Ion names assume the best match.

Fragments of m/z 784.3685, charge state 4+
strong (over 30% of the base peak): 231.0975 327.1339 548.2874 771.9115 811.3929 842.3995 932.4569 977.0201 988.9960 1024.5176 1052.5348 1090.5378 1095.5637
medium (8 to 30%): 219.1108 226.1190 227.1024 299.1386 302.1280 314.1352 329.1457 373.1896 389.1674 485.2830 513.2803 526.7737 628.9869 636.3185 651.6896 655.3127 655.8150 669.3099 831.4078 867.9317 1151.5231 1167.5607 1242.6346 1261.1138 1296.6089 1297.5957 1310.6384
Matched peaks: {"513.2803": "y(4)", "842.3995": "y(7) +EAE", "1052.5348": "y(9) +PL", "526.7737": "y(9) 2+", "1167.5607": "y(10) +D", "1296.6089": "y(11) +E", "231.0975": "b(2) +TE", "389.1674": "b(4) +AS", "314.1352": "internal SPE"}
Putative peptide: TEASPESMLSPSHGSNLIEDPLEAETQHK
Confidence: 0.90
Chemical formula: C131H208N36O51S
Share of listed intensity explained: 22%
Cleavages seen: 7 of 28
Source protein: Bromodomain-containing protein 8 (Brd8, Q8R3B7)
Protein positions: 649-677
Protein's organism: Mus musculus
Observed mass: 3133.445 Da
Stretches of unproven order: T1-E2, A3-S4, P5-I18, P21-L22, E23-E25, T26-K29

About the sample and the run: The sample was sourced from Mus musculus. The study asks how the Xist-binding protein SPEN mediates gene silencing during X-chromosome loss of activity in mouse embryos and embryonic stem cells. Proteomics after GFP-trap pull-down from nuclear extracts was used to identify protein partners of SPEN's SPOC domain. The proteins had been digested by trypsin. The instrument in this experiment was Q Exactive HF-X; ions were fragmented by HCD.